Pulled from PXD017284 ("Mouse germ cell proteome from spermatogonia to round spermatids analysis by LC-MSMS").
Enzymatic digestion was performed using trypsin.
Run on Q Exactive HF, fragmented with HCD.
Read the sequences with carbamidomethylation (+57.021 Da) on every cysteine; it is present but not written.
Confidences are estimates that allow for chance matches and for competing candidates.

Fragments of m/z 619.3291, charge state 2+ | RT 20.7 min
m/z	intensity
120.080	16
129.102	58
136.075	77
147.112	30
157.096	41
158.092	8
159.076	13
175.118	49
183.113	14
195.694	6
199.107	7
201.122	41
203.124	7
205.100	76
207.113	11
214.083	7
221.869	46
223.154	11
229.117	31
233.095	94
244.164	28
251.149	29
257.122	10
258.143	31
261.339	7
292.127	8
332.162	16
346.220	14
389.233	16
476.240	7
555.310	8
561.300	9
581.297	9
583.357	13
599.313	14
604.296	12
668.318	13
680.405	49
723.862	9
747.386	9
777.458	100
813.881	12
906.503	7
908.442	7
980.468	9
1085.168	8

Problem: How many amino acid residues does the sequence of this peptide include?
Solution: Its length is 12 residues.

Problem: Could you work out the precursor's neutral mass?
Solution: 1236.644 Da, calculated as (m/z − 1.00728) × 2.

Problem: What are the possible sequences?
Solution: TMVEPPPGKGPK (near certain)

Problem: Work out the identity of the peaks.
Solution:
y1-H2O: 129.102
y1: 147.112
a2: 205.100
b2: 233.095
y2: 244.164
b3: 332.162
y8^2: 389.233
y6: 583.357
y7: 680.405
y8: 777.458
y9: 906.503